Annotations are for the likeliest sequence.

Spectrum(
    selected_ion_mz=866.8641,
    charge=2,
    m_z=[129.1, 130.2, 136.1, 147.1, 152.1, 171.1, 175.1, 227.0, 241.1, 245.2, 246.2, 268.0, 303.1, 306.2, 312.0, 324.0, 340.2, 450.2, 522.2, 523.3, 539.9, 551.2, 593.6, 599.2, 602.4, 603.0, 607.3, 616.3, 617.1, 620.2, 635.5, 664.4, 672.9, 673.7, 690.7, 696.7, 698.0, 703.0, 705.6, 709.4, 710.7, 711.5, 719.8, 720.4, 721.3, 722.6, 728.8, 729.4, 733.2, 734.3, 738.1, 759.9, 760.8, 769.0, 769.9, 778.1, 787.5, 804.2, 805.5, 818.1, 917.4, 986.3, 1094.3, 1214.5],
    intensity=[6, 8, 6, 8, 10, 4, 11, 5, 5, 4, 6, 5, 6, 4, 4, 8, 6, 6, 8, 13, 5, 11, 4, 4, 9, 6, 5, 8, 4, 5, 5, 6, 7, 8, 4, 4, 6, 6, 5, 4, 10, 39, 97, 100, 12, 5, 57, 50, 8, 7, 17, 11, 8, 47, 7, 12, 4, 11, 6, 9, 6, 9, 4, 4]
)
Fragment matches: nothing assigned
Suggested sequence: unknown

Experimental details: Species of origin: Mus musculus. Note that the instrument was Orbitrap Fusion Lumos. Fragment masses are of low resolution, good to about 0.5 m/z.